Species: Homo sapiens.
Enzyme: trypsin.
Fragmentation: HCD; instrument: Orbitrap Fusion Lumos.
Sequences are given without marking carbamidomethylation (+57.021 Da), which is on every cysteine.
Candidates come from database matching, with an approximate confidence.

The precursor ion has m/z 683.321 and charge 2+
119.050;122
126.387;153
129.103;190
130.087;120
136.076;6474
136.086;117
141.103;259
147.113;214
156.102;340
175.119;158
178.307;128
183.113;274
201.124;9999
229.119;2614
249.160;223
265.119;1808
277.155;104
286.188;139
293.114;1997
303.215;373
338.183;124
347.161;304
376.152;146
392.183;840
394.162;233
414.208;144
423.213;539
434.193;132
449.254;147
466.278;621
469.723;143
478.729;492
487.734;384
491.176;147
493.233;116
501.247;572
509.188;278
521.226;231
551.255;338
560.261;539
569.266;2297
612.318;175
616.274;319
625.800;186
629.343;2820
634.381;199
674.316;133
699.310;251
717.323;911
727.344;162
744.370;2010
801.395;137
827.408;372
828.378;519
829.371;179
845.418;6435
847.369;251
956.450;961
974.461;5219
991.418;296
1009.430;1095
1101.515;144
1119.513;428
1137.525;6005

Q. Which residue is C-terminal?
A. K, lysine.

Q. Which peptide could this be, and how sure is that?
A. DIYETDYYRK
P(correct): 0.99
Could also be: -

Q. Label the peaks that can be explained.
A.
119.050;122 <n/a>
126.387;153 <n/a>
129.103;190 <y1-H2O>
130.087;120 <y1-NH3>
136.076;6474 <immonium Y>
136.086;117 <n/a>
141.103;259 <n/a>
147.113;214 <y1>
156.102;340 <n/a>
175.119;158 <n/a>
178.307;128 <n/a>
183.113;274 <n/a>
201.124;9999 <a2>
229.119;2614 <b2>
249.160;223 <int IY-CO>
265.119;1808 <int YE-CO>
277.155;104 <int IY>
286.188;139 <y2-NH3>
293.114;1997 <int YE>
303.215;373 <y2>
338.183;124 <n/a>
347.161;304 <n/a>
376.152;146 <int YET-H2O>
392.183;840 <b3>
394.162;233 <int YET>
414.208;144 <y6-H2O²⁺>
423.213;539 <y6²⁺>
434.193;132 <n/a>
449.254;147 <y3-NH3>
466.278;621 <y3>
469.723;143 <n/a>
478.729;492 <y7-H2O²⁺>
487.734;384 <y7²⁺>
491.176;147 <n/a>
493.233;116 <a4>
501.247;572 <n/a>
509.188;278 <int YETD>
521.226;231 <b4>
551.255;338 <n/a>
560.261;539 <y8-H2O²⁺>
569.266;2297 <y8²⁺>
612.318;175 <y4-NH3>
616.274;319 <n/a>
625.800;186 <n/a>
629.343;2820 <y4>
634.381;199 <n/a>
674.316;133 <p-H2O²⁺>
699.310;251 <n/a>
717.323;911 <n/a>
727.344;162 <y5-NH3>
744.370;2010 <y5>
801.395;137 <n/a>
827.408;372 <y6-H2O>
828.378;519 <n/a>
829.371;179 <n/a>
845.418;6435 <y6>
847.369;251 <n/a>
956.450;961 <y7-H2O>
974.461;5219 <y7>
991.418;296 <n/a>
1009.430;1095 <n/a>
1101.515;144 <n/a>
1119.513;428 <y8-H2O>
1137.525;6005 <y8>

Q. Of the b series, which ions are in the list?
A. b2, b3 and b4.

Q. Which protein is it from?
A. Insulin receptor (INSR, P06213), residues 1183 to 1192; number of other genes with the same peptide: 1.

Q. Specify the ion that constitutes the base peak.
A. Ion a2 is the peak at m/z 201.124: the first 2 residues (DI), charge 1+, minus CO.